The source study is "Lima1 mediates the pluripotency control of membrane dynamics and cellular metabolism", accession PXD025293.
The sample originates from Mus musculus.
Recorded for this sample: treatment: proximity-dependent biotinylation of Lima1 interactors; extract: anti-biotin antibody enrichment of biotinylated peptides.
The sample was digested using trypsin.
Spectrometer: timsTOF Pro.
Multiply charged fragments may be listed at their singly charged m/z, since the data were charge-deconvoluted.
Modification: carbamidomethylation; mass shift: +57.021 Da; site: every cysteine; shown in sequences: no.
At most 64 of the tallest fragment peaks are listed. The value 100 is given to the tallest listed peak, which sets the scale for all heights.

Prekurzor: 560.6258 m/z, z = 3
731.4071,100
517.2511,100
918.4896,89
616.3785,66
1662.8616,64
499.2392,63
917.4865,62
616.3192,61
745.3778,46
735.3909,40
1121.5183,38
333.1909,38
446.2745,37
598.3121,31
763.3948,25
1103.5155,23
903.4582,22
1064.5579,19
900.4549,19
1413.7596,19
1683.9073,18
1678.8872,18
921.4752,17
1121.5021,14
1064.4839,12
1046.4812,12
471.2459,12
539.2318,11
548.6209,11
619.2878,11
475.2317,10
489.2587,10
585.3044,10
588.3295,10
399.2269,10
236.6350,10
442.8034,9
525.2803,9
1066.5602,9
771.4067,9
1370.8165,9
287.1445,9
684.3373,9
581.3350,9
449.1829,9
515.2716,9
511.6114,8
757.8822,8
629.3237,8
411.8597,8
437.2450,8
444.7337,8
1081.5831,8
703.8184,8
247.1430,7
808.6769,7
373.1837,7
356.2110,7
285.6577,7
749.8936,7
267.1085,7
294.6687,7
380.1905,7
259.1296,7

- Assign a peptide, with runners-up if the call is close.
  EHLHVFWDGLLWK (99%)

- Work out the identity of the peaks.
  y(6) = 731.4071 | b(4) = 517.2511 | y(5) = 616.3785 | b(4)-18 = 499.2392 | y(7) = 917.4865 | b(5) = 616.3192 | b(6)-18 = 745.3778 | a(6) = 735.3909 | b(9) = 1121.5183 | y(2) = 333.1909 | y(3) = 446.2745 | b(5)-18 = 598.3121 | b(6) = 763.3948 | b(9)-18 = 1103.5155 | y(8) = 1064.5579 | y(7)-17 = 900.4549 | y(11) = 1413.7596 | b(8) = 1064.4839 | b(8)-18 = 1046.4812 | b(7)^2 = 475.2317 | a(4) = 489.2587 | internal FWD = 449.1829 | internal VF = 247.1430 | b(2) = 267.1085 | b(3) = 380.1905 | b(4)^2 = 259.1296

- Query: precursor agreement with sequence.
  The error is -3.8 ppm relative to the theoretical m/z of 560.6279.

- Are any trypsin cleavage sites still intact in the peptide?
  The peptide contains none.